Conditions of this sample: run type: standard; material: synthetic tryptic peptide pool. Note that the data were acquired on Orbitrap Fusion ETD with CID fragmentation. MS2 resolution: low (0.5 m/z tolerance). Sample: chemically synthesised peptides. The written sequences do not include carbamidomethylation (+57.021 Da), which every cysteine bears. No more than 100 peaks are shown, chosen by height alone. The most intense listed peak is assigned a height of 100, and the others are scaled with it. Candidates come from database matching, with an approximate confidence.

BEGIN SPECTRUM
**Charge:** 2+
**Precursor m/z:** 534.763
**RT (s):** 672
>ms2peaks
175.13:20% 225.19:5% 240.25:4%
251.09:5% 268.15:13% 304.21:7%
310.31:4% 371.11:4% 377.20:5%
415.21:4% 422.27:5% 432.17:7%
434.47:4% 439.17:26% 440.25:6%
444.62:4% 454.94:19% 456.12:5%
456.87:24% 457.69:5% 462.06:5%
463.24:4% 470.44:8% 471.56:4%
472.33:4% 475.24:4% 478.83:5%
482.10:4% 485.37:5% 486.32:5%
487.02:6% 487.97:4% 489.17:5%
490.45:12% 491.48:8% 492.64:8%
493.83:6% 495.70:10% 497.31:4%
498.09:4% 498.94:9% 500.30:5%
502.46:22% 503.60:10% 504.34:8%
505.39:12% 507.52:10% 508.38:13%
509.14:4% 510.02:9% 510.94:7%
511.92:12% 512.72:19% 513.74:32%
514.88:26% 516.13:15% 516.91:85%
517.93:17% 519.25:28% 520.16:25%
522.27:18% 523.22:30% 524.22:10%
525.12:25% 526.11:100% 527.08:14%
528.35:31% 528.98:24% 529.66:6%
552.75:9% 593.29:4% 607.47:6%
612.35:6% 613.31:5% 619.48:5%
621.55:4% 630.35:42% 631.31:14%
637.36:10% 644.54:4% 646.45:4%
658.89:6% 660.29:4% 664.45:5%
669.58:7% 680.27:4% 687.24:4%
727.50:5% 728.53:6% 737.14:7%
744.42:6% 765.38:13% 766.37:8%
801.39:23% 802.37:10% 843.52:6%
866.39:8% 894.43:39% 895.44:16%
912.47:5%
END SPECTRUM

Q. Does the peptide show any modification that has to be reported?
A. Yes, report cyclisation to pyroglutamate on the N-terminus.

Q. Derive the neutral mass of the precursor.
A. The neutral mass is 1067.511 Da, from (m/z − 1.00728) × 2.

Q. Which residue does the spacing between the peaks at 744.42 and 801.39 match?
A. That is a gap of 56.97, so it matches glycine (G) (residue mass 57.02).

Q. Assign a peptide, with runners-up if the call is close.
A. (pyro)-QRGNPTQER - high

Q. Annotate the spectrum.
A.
mz,ion
175.13,y1
240.25,a2
251.09,b2-NH3
268.15,b2
304.21,y2
415.21,y3-NH3
422.27,b4-NH3
432.17,y3
439.17,b4
440.25,b4 13C
519.25,b5-NH3
526.11,p-H2O(2+)
612.35,y5-H2O
630.35,y5
631.31,y5 13C
637.36,b6
744.42,y6
765.38,b7
766.37,b7 13C
801.39,y7
802.37,y7 13C
894.43,b8
895.44,b8 13C

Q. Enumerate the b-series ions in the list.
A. b2, b4, b6, b7 and b8.

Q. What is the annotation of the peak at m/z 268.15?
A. The ion observed at m/z 268.15 is b2. It represents the first 2 residues (QR), charge 1+.

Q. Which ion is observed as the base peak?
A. The peak at m/z 526.11 belongs to p-H2O(2+), i.e. the whole peptide after loss of water.